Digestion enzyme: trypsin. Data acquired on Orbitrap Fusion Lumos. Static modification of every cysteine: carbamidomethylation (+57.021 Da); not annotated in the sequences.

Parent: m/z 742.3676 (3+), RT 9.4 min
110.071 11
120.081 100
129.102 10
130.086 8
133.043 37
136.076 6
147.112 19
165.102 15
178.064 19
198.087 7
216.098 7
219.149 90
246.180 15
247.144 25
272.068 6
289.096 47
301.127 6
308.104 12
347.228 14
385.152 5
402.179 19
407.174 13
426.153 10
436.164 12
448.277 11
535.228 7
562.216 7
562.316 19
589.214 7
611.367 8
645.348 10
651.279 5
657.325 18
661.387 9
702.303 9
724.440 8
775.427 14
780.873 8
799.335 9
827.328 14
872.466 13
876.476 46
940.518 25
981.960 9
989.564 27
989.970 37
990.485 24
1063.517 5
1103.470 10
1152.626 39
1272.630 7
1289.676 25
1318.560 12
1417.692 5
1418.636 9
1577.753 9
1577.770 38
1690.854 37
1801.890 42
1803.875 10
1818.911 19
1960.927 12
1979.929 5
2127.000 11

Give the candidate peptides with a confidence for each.
VFCQICQHYLTNVNTTVK
Certainty: very high, 99%
Could also be: none close

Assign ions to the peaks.
110.071 immonium H | 120.081 immonium F | 129.102 y1-H2O+ | 130.086 y1-NH3+ | 133.043 immonium C(cam) | 136.076 immonium Y | 147.112 y1+ | 198.087 int(TN-H2O) | 216.098 int(TN) | 219.149 a2+ | 246.180 y2+ | 247.144 b2+ | 289.096 int(CQ) | 301.127 int(HY) | 308.104 int(FC) | 347.228 y3+ | 402.179 int(CQI) | 407.174 b3+ | 426.153 int(CQH) | 436.164 int(FCQ) | 448.277 y4+ | 535.228 b4+ | 562.316 y5+ | 589.214 int(CQHY) | 645.348 y11++ | 661.387 y6+ | 775.427 y7+ | 780.873 y13-NH3++ | 876.476 y8+ | 989.564 y9+ | 989.970 y16++ | 1063.517 y17++ | 1152.626 y10+ | 1289.676 y11+ | 1577.770 y13+ | 1690.854 y14+ | 1801.890 y15-NH3+ | 1818.911 y15+ | 1960.927 y16-H2O+ | 1979.929 b16+